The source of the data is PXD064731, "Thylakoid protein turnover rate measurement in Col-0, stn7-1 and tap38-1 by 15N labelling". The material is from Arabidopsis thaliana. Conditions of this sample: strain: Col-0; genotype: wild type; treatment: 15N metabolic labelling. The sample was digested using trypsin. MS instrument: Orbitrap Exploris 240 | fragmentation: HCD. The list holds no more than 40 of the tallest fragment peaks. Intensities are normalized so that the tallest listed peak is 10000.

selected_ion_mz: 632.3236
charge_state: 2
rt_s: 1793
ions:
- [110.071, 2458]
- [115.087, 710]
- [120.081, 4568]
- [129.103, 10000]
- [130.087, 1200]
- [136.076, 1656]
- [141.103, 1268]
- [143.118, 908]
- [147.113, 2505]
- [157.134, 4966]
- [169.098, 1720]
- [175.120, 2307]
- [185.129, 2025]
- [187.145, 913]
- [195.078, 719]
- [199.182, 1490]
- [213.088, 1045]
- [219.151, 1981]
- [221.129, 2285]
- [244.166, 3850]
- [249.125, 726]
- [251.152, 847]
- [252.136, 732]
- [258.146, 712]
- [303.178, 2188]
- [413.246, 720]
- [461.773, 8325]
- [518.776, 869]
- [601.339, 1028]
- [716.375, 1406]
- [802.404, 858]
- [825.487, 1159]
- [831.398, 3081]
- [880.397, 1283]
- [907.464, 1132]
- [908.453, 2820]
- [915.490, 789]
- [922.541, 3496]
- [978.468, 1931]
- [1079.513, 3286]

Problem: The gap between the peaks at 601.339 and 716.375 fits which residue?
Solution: With a residue mass of 115.027, aspartate (D) matches the gap of 115.036.

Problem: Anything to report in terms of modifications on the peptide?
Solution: No, none.

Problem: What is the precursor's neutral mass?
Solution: From (m/z − 1.00728) × 2 we get 1262.633 Da.

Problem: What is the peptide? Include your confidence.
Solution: AITFDDQAVQR - 99%

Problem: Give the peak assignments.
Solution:
* 120.081 = imm(F)
* 157.134 = a2
* 175.120 = y1
* 185.129 = b2
* 303.178 = y2
* 601.339 = y5
* 716.375 = y6
* 831.398 = y7
* 978.468 = y8
* 1079.513 = y9